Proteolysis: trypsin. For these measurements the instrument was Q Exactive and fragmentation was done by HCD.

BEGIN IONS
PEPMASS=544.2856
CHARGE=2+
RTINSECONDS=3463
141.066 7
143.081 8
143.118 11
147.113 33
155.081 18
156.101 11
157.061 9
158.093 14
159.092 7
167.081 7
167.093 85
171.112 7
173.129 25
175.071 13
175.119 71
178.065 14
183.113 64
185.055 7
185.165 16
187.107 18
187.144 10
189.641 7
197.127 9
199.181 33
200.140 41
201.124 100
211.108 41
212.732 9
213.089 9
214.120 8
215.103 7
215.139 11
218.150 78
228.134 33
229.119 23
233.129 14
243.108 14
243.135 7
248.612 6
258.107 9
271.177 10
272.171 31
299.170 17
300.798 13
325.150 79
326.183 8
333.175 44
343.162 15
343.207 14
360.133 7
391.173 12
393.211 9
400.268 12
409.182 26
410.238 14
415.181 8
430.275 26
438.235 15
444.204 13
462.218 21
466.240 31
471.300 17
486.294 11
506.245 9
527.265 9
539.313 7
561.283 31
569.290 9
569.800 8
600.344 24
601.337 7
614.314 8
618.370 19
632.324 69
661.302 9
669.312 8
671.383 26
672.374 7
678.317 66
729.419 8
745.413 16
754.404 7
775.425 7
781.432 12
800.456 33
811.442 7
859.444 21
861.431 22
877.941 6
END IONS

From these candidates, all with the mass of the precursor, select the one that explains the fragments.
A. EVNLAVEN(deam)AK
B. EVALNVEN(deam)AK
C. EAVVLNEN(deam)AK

Answer: A, EVNLAVEN(deam)AK.

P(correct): 0.99
Peak annotations: 201.124 -> a2+ | 325.150 -> b3-H2O+ | 218.150 -> y2+ | 632.324 -> y6+ | 333.175 -> y3+ | 200.140 -> y2-H2O+ | 211.108 -> b2-H2O+ | 147.113 -> y1+ | 561.283 -> y5+ | 229.119 -> b2+ | 462.218 -> y4+ | 859.444 -> y8+ | 299.170 -> NLA internal | 745.413 -> y7+ | 343.162 -> b3+ | 438.235 -> b4-H2O+ | 444.204 -> y4-H2O+ | 415.181 -> AVEN(deam) internal | 614.314 -> y6-H2O+